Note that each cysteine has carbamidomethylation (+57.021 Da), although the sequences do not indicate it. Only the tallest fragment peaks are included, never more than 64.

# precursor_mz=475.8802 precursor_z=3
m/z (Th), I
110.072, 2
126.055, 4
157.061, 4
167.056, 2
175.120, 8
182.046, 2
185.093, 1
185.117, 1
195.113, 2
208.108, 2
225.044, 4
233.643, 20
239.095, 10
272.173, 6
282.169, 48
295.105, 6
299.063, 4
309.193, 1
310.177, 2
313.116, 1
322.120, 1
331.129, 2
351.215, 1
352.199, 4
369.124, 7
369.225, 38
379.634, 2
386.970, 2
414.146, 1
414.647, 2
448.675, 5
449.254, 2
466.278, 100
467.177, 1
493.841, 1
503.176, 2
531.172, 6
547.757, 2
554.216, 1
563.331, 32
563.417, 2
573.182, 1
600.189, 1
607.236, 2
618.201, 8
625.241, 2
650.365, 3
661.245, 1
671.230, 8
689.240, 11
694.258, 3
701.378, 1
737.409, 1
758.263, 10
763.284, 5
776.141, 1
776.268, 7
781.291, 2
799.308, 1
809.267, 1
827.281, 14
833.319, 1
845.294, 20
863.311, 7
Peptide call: DMM[Oxidation]HSASSPPPPR
Confidence in the match: likely
Other contenders: DM[Oxidation]MHSASSPPPPR (unlikely)
From protein: Interleukin-12 receptor subunit beta-2 (IL12RB2, Q99665); Neutral mass: 1424.619 Da
Marked peaks (first sequence): 110.072 -> imm(H) | 175.120 -> y1 | 185.093 -> internal SP | 185.117 -> y3 2+ | 195.113 -> internal PP | 233.643 -> y4 2+ | 272.173 -> y2 | 282.169 -> y5 2+ | 351.215 -> y3-H2O | 352.199 -> y3-NH3 | 369.225 -> y3 | 379.634 -> b7-H2O 2+ | 449.254 -> y4-NH3 | 466.278 -> y4 | 503.176 -> a4 | 531.172 -> b4 | 563.331 -> y5 | 600.189 -> b5-H2O | 618.201 -> b5 | 625.241 -> b6-CH4SO | 650.365 -> y6 | 661.245 -> a6 | 671.230 -> b6-H2O | 689.240 -> b6 | 758.263 -> b7-H2O | 776.268 -> b7 | 799.308 -> b8-CH4SO | 845.294 -> b8-H2O | 863.311 -> b8

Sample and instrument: Sample from Homo sapiens. Enzyme: trypsin. These are HCD spectra.